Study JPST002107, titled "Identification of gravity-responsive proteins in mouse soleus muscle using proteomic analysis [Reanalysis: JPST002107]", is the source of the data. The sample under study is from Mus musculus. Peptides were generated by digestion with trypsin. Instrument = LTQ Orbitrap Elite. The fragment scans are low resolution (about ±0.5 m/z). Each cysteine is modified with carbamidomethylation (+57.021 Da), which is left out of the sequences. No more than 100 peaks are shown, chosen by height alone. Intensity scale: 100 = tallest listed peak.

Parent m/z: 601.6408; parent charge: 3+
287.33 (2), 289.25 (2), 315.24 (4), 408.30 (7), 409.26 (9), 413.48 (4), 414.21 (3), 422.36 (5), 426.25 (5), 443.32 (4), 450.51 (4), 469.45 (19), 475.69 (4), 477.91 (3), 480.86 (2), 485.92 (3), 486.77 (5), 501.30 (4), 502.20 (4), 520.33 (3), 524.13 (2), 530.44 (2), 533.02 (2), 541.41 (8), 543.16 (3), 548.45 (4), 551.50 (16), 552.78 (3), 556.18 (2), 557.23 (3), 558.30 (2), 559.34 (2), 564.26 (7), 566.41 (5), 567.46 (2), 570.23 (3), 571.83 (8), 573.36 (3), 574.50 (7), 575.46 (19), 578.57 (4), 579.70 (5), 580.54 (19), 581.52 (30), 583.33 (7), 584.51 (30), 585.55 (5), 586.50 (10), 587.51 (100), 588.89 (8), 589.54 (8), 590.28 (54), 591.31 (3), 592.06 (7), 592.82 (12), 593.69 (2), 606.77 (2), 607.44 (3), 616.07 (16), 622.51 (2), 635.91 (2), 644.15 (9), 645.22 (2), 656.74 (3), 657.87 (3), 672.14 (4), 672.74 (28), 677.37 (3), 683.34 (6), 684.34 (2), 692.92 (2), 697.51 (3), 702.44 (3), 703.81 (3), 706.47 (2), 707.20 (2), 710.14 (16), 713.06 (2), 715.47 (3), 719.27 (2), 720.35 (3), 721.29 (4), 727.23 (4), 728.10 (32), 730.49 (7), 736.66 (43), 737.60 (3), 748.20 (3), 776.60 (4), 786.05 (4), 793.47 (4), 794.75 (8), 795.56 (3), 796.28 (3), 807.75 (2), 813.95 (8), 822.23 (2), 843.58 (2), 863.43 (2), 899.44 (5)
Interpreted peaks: 587.51 y5; 715.47 y6 +Q; 843.58 y7 +Q; 551.50 y9++ +EE; 616.07 y10++ +E; 672.74 y11++ +L; 736.66 y12++ +Q; 573.36 b4; 644.15 b10++
Assignment: CK(carb)QLEEEQQALQKK [0.75]; alternatively (carb)-CKQLEEEQQALQKK [0.15]
Taxon: Mus musculus
Neutral mass: 1801.901 Da